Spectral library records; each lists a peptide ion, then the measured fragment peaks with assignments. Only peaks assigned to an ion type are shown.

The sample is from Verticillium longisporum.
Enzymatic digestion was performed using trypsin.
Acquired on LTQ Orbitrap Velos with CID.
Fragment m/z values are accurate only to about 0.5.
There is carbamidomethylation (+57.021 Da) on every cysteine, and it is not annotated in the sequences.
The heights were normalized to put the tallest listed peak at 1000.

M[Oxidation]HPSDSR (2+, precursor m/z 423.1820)
175.18 ... 46 = y1 / 262.20 ... 1000 = y2 / 285.22 ... 225 = b2 / 382.31 ... 40 = b3 / 561.42 ... 977 = y5 / 562.40 ... 188 = y5 isotope / 584.24 ... 900 = b5 / 585.17 ... 137 = b5 isotope
Confidence in the match: secure

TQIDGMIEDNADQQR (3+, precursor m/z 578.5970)
175.24 ... 77 = y1 / 230.11 ... 203 = b2 / 303.26 ... 135 = y2 / 423.65 ... 161 = y7++ / 445.17 ... 565 = b8++ / 488.36 ... 230 = y8++ / 528.20 ... 86 = y4-H2O / 529.32 ... 124 = y4-NH3 /
544.92 ... 196 = y9++ / 546.37 ... 1000 = y4 / 547.23 ... 85 = y4 isotope / 559.26 ... 233 = b10++ / 594.78 ... 660 = b11++ / 599.40 ... 146 = y5-H2O / 617.34 ... 268 = y5 / 628.43 ... 81 = b6-H2O /
646.14 ... 519 = b6 / 731.41 ... 173 = y6 / 744.12 ... 369 = y13-H2O++ / 753.01 ... 160 = y13++ / 759.44 ... 452 = b7 / 780.47 ... 108 = b14++ / 829.40 ... 115 = y7-NH3 / 846.42 ... 215 = y7 /
888.39 ... 211 = b8 / 1117.43 ... 104 = b10
Confidence in the match: secure